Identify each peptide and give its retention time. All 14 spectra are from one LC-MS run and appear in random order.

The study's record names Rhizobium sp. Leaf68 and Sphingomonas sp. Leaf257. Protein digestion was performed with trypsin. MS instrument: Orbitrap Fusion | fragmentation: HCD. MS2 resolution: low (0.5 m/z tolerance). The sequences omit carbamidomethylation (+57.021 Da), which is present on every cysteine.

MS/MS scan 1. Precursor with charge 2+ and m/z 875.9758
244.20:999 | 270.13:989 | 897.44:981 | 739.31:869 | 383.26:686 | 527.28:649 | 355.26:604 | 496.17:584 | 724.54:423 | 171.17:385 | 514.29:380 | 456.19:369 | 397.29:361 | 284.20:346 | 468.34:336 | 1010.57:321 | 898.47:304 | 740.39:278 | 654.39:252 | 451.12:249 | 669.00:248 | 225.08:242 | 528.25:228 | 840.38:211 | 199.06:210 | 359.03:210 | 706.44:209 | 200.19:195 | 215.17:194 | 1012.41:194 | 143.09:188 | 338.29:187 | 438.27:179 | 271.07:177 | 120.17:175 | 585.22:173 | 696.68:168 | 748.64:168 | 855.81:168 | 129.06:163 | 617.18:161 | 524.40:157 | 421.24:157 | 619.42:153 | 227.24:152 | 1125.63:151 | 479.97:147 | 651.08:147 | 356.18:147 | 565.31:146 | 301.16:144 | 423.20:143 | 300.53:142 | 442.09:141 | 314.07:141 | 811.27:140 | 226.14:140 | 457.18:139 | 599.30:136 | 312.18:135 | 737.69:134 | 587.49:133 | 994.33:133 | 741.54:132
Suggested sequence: IGVLLMNLGTPDAPDPK
Confidence in the match: confident, 99%
Assigned peaks: 244.20 = y2 | 270.13 = b3 | 897.44 = y9 | 739.31 = y7 | 383.26 = b4 | 527.28 = y5 | 355.26 = a4 | 496.17 = b5 | 724.54 = b7-NH3 | 171.17 = b2 | 456.19 = y4 | 468.34 = a5 | 1010.57 = y10 | 898.47 = y9 isotope | 740.39 = y7 isotope | 528.25 = y5 isotope | 840.38 = y8 | 359.03 = y3 | 1012.41 = b10 | 143.09 = a2 | 438.27 = y4-H2O | 129.06 = y1-H2O | 457.18 = y4 isotope | 599.30 = a6
Recorded at 93.4 min

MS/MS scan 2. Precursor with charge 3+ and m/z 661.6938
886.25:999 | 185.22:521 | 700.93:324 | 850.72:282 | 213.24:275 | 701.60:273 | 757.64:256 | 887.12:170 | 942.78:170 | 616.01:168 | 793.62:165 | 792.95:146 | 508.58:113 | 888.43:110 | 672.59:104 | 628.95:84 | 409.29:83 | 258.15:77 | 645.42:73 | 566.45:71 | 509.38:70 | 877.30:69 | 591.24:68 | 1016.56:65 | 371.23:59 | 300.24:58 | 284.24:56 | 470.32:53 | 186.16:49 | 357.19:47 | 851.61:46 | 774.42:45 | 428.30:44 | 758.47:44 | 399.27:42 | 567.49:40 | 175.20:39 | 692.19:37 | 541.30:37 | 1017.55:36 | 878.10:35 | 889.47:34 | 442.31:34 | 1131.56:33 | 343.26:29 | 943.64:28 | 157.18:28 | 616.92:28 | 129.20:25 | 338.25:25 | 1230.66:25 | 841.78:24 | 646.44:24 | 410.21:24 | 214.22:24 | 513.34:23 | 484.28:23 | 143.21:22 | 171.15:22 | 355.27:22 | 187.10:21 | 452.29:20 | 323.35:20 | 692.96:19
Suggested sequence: VLADALGIVDKNEHVAYR
Confidence in the match: confident, 99%
Assigned peaks: 886.25 = y16++ | 185.22 = a2 | 700.93 = y12++ | 850.72 = y15++ | 213.24 = b2 | 757.64 = y13++ | 942.78 = y17++ | 616.01 = y10++ | 792.95 = y14++ | 888.43 = y7 | 672.59 = y11++ | 628.95 = y17+++ | 409.29 = y3 | 645.42 = y5 | 1016.56 = y8 | 284.24 = b3 | 470.32 = b5 | 774.42 = y6 | 399.27 = b4 | 175.20 = y1 | 1017.55 = y8 isotope | 889.47 = y7 isotope | 1131.56 = y9 | 157.18 = y1-H2O | 338.25 = y2 | 1230.66 = y10 | 646.44 = y5 isotope | 410.21 = y3 isotope | 452.29 = b5-H2O
Recorded at 64.7 min

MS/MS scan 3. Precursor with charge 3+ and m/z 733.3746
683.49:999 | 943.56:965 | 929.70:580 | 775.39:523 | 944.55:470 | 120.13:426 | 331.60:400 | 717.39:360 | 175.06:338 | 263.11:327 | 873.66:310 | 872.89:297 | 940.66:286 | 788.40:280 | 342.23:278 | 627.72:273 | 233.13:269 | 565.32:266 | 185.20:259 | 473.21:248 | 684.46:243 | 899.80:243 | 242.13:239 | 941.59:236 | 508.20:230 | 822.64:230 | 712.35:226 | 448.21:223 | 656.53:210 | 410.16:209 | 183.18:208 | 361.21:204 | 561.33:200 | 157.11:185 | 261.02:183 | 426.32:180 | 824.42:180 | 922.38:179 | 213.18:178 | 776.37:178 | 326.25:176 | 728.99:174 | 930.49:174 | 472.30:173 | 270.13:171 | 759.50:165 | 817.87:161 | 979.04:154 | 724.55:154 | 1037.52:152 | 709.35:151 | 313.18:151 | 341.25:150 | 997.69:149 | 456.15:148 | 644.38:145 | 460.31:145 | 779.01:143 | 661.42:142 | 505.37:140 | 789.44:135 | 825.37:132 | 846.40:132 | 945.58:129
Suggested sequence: HGLEAGPLFDM[+15.9949]APYPINAIR
Confidence in the match: confident, 99%
Assigned peaks: 683.49 = y6 | 943.56 = y8 | 775.39 = b8 | 944.55 = y8 isotope | 120.13 = imm F | 331.60 = b7++ | 175.06 = y1 | 342.23 = y3-NH3 or y6++ | 565.32 = b6 | 473.21 = y4 | 684.46 = y6 isotope | 508.20 = b5 | 712.35 = y12++ | 157.11 = y1-H2O | 922.38 = b9 | 776.37 = b8 isotope | 472.30 = y8++ | 270.13 = y2-H2O | 817.87 = y14++ | 1037.52 = b10 | 341.25 = y3-H2O | 846.40 = y7 or y15++
Recorded at 91.8 min

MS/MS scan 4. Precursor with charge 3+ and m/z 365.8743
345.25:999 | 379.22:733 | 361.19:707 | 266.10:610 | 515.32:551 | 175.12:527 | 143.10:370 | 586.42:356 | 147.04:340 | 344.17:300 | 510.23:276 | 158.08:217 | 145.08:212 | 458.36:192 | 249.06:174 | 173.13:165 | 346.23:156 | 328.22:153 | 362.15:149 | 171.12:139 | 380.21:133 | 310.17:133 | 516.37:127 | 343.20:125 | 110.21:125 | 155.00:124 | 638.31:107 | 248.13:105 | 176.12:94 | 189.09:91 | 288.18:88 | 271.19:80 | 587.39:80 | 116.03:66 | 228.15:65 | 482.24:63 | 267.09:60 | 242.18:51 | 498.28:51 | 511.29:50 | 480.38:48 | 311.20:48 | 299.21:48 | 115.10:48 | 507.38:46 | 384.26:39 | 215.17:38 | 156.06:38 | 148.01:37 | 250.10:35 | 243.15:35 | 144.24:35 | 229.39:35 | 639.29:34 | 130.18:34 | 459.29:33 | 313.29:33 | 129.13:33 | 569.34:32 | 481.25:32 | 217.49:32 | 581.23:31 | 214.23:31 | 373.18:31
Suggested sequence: HQLMAGLGLR
Confidence in the match: confident, 99%
Assigned peaks: 345.25 = y3 | 379.22 = b3 | 361.19 = b3-H2O | 266.10 = b2 | 515.32 = y5 | 175.12 = y1 | 586.42 = y6 | 510.23 = b4 | 158.08 = y1-NH3 | 458.36 = y4 | 249.06 = b2-NH3 | 173.13 = y3++ | 328.22 = y3-NH3 | 380.21 = b3 isotope | 516.37 = y5 isotope | 638.31 = b6 | 248.13 = b2-H2O | 288.18 = y2 | 271.19 = y2-NH3 | 587.39 = y6 isotope | 511.29 = b4 isotope | 639.29 = b6 isotope | 459.29 = y4 isotope | 581.23 = b5
Recorded at 51.9 min

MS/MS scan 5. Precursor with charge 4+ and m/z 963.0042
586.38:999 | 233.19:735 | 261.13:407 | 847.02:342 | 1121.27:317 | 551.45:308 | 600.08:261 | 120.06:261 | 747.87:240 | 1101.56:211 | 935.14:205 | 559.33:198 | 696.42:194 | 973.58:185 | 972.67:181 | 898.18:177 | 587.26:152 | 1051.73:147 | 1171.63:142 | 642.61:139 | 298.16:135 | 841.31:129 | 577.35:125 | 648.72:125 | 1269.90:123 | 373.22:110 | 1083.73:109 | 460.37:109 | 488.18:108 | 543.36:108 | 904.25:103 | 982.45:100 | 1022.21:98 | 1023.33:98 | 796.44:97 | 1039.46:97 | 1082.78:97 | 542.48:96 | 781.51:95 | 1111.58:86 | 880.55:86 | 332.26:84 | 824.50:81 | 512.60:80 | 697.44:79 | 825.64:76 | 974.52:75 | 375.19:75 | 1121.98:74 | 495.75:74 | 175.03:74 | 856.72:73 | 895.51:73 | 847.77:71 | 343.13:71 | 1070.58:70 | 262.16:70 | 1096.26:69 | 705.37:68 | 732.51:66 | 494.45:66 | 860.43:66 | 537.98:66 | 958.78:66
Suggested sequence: IFAGVDLTRQPLPVTPTVHYNMGGIPTNYHGEVVR
Confidence in the match: confident, 99%
Assigned peaks: 586.38 = y10++ | 233.19 = a2 | 261.13 = b2 | 847.02 = y23+++ | 1121.27 = y20++ | 551.45 = b10++ | 600.08 = b11++ | 120.06 = imm F | 747.87 = y20+++ | 1101.56 = b10 | 559.33 = y5 | 696.42 = y6 | 973.58 = b9 or y8 | 972.67 = y17++ | 1171.63 = y10 | 648.72 = y17+++ | 1269.90 = y23++ | 373.22 = y3 | 460.37 = a5 | 488.18 = b5 | 904.25 = b17++ or y16++ | 1022.21 = y18++ or b19++ | 781.51 = y21+++ | 332.26 = b3 | 697.44 = y6 isotope | 175.03 = y1 | 537.98 = y9++
Recorded at 87.4 min

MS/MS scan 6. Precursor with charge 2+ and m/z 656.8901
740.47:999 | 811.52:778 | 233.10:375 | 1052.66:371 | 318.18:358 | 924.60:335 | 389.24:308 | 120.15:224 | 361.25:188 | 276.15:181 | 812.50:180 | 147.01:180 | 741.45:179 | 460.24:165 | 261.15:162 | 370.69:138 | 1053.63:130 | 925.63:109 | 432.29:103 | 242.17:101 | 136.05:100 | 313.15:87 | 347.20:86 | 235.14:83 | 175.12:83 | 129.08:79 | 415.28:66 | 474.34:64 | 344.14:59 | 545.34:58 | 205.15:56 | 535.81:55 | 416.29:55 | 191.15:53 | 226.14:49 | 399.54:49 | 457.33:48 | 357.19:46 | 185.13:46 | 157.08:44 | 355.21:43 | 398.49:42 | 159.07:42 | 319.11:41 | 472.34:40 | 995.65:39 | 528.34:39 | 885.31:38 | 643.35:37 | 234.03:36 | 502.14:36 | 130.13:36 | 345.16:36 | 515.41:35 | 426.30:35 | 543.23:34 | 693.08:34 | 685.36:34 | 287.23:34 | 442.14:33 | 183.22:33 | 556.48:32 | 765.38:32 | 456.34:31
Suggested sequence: IFGAIAPQVAGIR
Confidence in the match: confident, 99%
Assigned peaks: 740.47 = y7 | 811.52 = y8 | 233.10 = a2 | 1052.66 = y11 | 318.18 = b3 | 924.60 = y9 | 389.24 = b4 | 120.15 = imm F | 361.25 = a4 | 812.50 = y8 isotope | 741.45 = y7 isotope | 261.15 = b2 | 370.69 = y7++ | 1053.63 = y11 isotope | 925.63 = y9 isotope | 175.12 = y1 | 474.34 = a5 | 545.34 = a6 | 416.29 = y4 | 157.08 = y1-H2O | 995.65 = y10 | 643.35 = y6 | 515.41 = y5
Recorded at 77.5 min

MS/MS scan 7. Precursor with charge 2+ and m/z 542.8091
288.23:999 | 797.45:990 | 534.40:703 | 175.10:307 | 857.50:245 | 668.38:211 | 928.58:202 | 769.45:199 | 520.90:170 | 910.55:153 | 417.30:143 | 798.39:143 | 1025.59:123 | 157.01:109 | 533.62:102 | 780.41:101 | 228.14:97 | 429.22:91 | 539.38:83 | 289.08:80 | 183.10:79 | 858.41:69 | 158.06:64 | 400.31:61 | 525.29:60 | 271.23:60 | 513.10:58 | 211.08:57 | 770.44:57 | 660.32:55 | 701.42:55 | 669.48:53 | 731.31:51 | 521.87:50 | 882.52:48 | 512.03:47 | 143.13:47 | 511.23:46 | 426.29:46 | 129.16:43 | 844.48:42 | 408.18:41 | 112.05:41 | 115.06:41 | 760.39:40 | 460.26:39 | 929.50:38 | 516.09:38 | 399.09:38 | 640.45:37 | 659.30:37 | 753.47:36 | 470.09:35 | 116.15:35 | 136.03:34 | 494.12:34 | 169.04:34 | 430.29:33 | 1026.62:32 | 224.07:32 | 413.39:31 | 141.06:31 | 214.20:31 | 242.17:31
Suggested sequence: RAPTLEEIR
Confidence in the match: confident, 99%
Assigned peaks: 288.23 = y2 | 797.45 = b7 | 175.10 = y1 | 857.50 = y7 | 668.38 = b6 | 928.58 = y8 | 769.45 = a7 | 910.55 = b8 | 417.30 = y3 | 798.39 = b7 isotope | 533.62 = prec-H2O++ | 780.41 = b7-NH3 | 228.14 = b2 | 429.22 = y7++ | 539.38 = b5 | 858.41 = y7 isotope | 400.31 = y3-NH3 | 271.23 = y2-NH3 | 211.08 = b2-NH3 | 669.48 = b6 isotope | 882.52 = a8 | 426.29 = b4 | 129.16 = a1 | 408.18 = b4-H2O | 760.39 = y6 | 929.50 = y8 isotope | 640.45 = a6 | 659.30 = y5
Recorded at 32.5 min

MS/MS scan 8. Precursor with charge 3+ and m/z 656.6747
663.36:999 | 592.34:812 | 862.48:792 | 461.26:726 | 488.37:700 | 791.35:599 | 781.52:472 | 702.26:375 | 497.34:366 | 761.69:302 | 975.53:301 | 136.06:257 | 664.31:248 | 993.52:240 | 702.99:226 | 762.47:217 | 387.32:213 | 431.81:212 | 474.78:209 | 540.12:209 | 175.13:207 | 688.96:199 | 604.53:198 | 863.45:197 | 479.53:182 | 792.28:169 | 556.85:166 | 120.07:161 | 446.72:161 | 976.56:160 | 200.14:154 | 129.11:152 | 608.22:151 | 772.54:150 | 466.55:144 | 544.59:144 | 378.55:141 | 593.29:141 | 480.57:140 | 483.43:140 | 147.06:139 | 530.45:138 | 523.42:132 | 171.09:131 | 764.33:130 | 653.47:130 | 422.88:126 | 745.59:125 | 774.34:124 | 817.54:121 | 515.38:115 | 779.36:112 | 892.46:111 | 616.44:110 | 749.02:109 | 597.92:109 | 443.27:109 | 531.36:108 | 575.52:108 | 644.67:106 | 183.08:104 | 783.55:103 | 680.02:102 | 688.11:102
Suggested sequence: IGLTGHANQTLAQAMGTQR
Confidence in the match: confident, 99%
Assigned peaks: 663.36 = y6 | 592.34 = y5 | 862.48 = y8 | 461.26 = y4 | 488.37 = y9++ | 791.35 = y7 | 497.34 = b10++ | 975.53 = y9 | 664.31 = y6 isotope | 993.52 = b10 | 431.81 = y8++ | 175.13 = y1 | 688.96 = b14++ | 863.45 = y8 isotope | 792.28 = y7 isotope | 446.72 = b9++ | 976.56 = y9 isotope | 593.29 = y5 isotope | 171.09 = b2 | 764.33 = b8 or y14++ | 653.47 = b13++ | 745.59 = b15-H2O++ | 892.46 = b9 | 443.27 = y4-H2O | 680.02 = b14-H2O++
Recorded at 55.1 min

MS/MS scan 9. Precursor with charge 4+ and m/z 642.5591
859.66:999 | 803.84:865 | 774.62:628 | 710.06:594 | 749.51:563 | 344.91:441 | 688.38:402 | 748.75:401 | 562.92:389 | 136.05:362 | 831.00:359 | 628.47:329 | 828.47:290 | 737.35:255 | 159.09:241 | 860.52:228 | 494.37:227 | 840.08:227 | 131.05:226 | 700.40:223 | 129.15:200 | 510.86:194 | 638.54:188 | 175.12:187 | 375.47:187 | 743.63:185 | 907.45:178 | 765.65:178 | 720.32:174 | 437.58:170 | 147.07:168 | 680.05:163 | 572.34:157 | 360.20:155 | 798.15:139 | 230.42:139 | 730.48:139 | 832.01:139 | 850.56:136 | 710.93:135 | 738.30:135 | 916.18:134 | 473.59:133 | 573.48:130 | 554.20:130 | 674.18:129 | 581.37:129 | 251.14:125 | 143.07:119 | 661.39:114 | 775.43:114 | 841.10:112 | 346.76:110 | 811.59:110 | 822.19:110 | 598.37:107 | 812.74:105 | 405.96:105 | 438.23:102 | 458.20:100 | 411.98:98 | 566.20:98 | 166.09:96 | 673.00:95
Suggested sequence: KNYCGNIGLEYMHIADVEERR
Confidence in the match: confident, 99%
Assigned peaks: 859.66 = y14++ | 774.62 = y12++ | 710.06 = y11++ | 344.91 = y5++ | 688.38 = y5 | 562.92 = y9++ | 136.05 = imm Y | 831.00 = y13++ | 628.47 = y10++ | 737.35 = b6 | 510.86 = b9++ or y12-H2O+++ | 175.12 = y1 | 907.45 = b8 | 720.32 = b6-NH3 | 572.34 = y4-NH3 | 850.56 = b7 or y14-H2O++ | 738.30 = b6 isotope | 916.18 = y15++ | 566.20 = b4
Recorded at 64.6 min

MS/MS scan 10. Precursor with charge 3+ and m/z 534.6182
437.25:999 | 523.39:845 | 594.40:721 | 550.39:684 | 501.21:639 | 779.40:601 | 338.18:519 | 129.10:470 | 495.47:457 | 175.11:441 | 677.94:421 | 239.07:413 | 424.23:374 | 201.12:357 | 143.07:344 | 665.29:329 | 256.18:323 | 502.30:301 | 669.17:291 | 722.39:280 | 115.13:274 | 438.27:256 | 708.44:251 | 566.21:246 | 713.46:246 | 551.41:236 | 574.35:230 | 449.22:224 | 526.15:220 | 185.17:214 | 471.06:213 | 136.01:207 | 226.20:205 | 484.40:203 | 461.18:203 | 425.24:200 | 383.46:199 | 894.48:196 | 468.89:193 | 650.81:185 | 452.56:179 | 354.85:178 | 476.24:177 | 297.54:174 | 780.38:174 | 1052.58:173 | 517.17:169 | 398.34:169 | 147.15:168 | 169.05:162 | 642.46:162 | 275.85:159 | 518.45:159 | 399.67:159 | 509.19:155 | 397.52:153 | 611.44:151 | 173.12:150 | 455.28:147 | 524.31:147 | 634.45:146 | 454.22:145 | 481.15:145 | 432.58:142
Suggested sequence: VRPAVANDGGDIVYR
Confidence in the match: confident, 99%
Assigned peaks: 437.25 = y3 | 523.39 = b5 | 594.40 = b6 | 550.39 = y4 | 779.40 = y7 | 338.18 = y2 | 175.11 = y1 | 424.23 = b4 | 665.29 = y5 | 256.18 = b2 | 722.39 = y6 | 438.27 = y3 isotope | 708.44 = b7 | 551.41 = y4 isotope | 574.35 = b12-H2O++ | 136.01 = imm Y | 894.48 = y8 | 354.85 = b7++ | 780.38 = y7 isotope | 1052.58 = b11 | 275.85 = y4++ | 524.31 = b5 isotope
Recorded at 36.9 min

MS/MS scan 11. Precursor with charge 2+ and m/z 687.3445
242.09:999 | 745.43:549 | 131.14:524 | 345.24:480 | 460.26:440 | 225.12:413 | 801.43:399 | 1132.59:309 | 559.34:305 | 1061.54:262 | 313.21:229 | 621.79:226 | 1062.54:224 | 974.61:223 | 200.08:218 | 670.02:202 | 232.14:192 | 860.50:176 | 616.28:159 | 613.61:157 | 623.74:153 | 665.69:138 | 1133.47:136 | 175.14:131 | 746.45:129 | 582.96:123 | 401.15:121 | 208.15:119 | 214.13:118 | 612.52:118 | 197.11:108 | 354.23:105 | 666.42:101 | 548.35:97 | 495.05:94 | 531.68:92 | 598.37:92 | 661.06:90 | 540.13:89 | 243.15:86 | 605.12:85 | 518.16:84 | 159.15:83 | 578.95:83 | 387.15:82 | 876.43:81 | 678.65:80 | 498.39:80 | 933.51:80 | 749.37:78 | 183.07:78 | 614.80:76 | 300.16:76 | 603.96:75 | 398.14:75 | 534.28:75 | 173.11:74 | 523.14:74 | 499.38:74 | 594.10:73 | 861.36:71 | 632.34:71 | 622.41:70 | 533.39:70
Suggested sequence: LQASNDWVDLGR
Confidence in the match: confident, 99%
Assigned peaks: 242.09 = b2 | 745.43 = y6 | 345.24 = y3 | 460.26 = y4 | 225.12 = b2-NH3 | 1132.59 = y10 | 559.34 = y5 | 1061.54 = y9 | 313.21 = b3 | 1062.54 = y9 isotope | 974.61 = y8 | 232.14 = y2 | 860.50 = y7 | 1133.47 = y10 isotope | 175.14 = y1 | 746.45 = y6 isotope | 214.13 = a2 or y2-H2O | 159.15 = imm W | 678.65 = prec-H2O++ | 861.36 = y7 isotope
Recorded at 64.3 min

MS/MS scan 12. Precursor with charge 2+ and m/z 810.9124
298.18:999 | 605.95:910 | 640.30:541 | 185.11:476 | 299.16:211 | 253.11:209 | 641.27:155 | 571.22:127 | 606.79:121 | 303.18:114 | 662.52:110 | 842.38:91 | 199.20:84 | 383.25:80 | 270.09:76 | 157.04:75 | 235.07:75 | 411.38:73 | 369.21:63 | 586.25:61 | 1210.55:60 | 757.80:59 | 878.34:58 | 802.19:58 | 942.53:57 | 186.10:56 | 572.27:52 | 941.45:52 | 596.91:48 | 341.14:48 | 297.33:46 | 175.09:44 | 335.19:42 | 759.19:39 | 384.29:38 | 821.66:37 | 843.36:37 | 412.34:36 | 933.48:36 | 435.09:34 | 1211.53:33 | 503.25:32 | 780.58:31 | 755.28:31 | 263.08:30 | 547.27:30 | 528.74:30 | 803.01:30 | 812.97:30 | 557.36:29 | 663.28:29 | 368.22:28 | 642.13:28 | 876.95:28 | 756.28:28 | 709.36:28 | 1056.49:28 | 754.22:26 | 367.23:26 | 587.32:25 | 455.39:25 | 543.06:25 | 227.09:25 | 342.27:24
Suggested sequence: ALLIPGDVSDPAHCR
Confidence in the match: confident, 99%
Assigned peaks: 298.18 = b3 | 605.95 = y11++ | 640.30 = y5 | 185.11 = b2 | 641.27 = y5 isotope | 662.52 = y12++ or b7-H2O | 842.38 = y7 | 383.25 = a4 | 411.38 = b4 | 1210.55 = y11 | 941.45 = y8 | 175.09 = y1 | 335.19 = y2 | 843.36 = y7 isotope | 1211.53 = y11 isotope | 755.28 = y6 | 547.27 = b6-H2O | 528.74 = y9++ | 557.36 = y10++ | 1056.49 = y9
Recorded at 58.8 min

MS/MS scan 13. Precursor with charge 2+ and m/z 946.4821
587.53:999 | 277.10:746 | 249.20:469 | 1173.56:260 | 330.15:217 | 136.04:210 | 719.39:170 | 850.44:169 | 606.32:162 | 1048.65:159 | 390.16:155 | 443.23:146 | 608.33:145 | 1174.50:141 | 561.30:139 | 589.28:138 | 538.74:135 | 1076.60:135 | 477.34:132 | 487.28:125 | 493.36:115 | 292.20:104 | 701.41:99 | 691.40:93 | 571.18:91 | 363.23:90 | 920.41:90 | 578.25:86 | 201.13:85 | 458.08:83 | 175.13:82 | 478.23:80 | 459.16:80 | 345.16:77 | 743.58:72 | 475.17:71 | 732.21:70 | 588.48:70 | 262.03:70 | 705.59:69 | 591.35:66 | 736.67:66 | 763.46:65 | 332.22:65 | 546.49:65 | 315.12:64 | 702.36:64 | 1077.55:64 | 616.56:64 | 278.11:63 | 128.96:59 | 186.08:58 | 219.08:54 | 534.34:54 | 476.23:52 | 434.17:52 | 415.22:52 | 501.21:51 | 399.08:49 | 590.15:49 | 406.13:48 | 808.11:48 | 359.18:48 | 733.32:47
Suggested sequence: YLISGGQPPESFEQALR
Confidence in the match: confident, 99%
Assigned peaks: 587.53 = y10++ | 277.10 = b2 | 249.20 = a2 | 1173.56 = y10 | 719.39 = b7 | 850.44 = y7 | 390.16 = b3 | 1174.50 = y10 isotope | 538.74 = y9++ | 1076.60 = y9 | 477.34 = b4 | 487.28 = y4 | 701.41 = b7-H2O | 691.40 = a7 | 578.25 = y10-H2O++ | 175.13 = y1 | 591.35 = b6 | 763.46 = y6 | 1077.55 = y9 isotope | 534.34 = b5 | 359.18 = y3
Recorded at 79.4 min

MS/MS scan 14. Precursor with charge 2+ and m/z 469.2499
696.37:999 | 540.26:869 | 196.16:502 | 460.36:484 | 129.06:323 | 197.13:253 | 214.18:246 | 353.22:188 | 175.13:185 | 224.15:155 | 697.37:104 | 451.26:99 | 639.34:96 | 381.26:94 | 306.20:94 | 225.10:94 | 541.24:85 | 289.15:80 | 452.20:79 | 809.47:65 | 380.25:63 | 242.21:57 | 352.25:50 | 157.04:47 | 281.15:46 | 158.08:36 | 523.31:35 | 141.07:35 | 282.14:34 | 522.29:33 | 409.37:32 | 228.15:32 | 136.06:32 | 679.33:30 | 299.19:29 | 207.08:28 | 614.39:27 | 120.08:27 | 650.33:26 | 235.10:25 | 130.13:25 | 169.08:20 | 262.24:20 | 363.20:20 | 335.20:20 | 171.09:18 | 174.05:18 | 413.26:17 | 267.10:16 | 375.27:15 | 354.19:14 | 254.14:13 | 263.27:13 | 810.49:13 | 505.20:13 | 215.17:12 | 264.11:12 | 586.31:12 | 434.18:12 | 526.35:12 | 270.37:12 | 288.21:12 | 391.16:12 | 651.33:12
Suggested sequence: QLGVAYMR
Confidence in the match: confident, 99%
Assigned peaks: 696.37 = y6 | 540.26 = y4 | 460.36 = prec-H2O++ | 214.18 = a2 | 175.13 = y1 | 224.15 = b2-H2O | 697.37 = y6 isotope | 451.26 = b5-H2O or y3-H2O | 639.34 = y5 | 381.26 = b4-NH3 | 306.20 = y2 | 541.24 = y4 isotope | 289.15 = y2-NH3 | 809.47 = y7 | 380.25 = b4-H2O | 242.21 = b2 | 157.04 = y1-H2O | 281.15 = b3-H2O | 523.31 = y4-NH3 | 522.29 = y4-H2O | 136.06 = imm Y | 679.33 = y6-NH3 | 299.19 = b3 | 614.39 = b6-H2O | 810.49 = y7 isotope
Recorded at 44.2 min